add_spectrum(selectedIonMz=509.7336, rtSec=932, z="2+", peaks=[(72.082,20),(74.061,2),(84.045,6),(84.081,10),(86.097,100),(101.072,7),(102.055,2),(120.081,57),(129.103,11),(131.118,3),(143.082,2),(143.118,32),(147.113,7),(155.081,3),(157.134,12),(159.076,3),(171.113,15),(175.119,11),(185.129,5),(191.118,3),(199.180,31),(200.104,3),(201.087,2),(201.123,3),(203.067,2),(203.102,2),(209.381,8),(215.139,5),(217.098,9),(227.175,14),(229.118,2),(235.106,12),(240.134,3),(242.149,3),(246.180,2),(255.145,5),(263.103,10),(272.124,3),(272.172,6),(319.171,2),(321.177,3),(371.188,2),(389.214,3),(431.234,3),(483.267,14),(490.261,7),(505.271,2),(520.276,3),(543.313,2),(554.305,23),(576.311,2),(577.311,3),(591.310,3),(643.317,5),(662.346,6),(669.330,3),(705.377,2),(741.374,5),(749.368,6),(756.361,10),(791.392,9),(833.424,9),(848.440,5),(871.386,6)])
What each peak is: 120.081 immonium F | 554.305 y_5 | 483.267 y_4 | 235.106 a_2 | 175.119 y_1 | 263.103 b_2 | 756.361 y_7 | 871.386 y_8 | 272.172 y_2 | 255.145 y_2-NH3 | 669.330 y_6
Leading candidate: FDSDAPNPR
Probability: 99%
Chemical formula: C43H63N13O16; Theoretical neutral mass: 1017.4516 Da; Precursor mass error: +1.1 ppm; Intensity explained: 27%; Backbone bonds with an ion: 7 of 8; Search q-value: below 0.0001
Probably co-isolated: LLEAAAQSSK (2+, m/z 509.28): 147.113 y_1 | 227.175 b_2 | 321.177 y_3 | 591.310 y_6 | 662.346 y_7 | 791.392 y_8

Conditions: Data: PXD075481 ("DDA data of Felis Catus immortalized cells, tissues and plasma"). The sample under study is from Felis catus. Resource study building a PeptideAtlas of the domestic cat proteome from immortalized feline cell lines, several tissues and serum using DDA proteomics. Tissues come from a single healthy cat, acquired as technical replicate runs; the aim is identification coverage, not comparison between groups. Sample details: material: brain tissue; health: healthy. The proteins were cleaved with trypsin. Spectra from Q Exactive HF, fragmentation method HCD.